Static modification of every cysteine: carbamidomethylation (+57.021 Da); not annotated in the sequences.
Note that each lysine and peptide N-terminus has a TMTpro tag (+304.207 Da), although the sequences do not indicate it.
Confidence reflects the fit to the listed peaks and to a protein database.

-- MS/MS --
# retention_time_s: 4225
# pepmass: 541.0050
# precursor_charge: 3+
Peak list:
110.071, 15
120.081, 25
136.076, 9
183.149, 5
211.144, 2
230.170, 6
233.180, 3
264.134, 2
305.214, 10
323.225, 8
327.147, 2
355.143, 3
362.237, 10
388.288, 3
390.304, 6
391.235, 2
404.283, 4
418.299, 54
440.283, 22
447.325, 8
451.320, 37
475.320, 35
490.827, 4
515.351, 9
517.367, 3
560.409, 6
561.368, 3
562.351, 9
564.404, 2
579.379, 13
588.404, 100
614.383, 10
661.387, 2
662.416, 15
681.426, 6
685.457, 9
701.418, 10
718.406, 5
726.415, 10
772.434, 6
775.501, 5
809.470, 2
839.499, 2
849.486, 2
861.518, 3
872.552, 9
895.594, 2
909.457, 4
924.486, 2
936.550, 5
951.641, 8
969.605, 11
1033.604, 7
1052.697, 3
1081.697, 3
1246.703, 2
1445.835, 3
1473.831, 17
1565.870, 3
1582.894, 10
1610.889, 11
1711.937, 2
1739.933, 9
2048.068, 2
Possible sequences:
1. GILPPLM(ox)QK (confident)
Formula: C62[13C]14H131N13[15N]4O18S | Calculated monoisotopic mass: 1619.9930 Da | Explained intensity: 50% | Bond coverage: 8 of 8 | Order not fixed by the main ion series: none
Interpreted peaks: 183.149 = LP-CO internal, 211.144 = LP internal, 305.214 = tag ion, 362.237 = b1, 447.325 = a2, 451.320 = y1, 475.320 = b2, 560.409 = a3, 561.368 = y2-H2O, 562.351 = y2-NH3, 579.379 = y2, 588.404 = b3, 662.416 = y3-CH4SO, 685.457 = b4, 726.415 = y3, 775.501 = y4-CH4SO, 839.499 = y4, 872.552 = y5-CH4SO, 895.594 = b6, 936.550 = y5, 969.605 = y6-CH4SO, 1033.604 = y6

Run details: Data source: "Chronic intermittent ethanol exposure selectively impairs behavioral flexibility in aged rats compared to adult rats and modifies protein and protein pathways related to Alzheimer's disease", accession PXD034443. Sample origin: Rattus norvegicus. Experimental condition: material: hippocampus; time: young adult (8 weeks old at start); tmt mix: ethanol gavage and water gavage rats; fraction: 19. Enzymatic digestion was performed using trypsin. Measured on Q Exactive HF.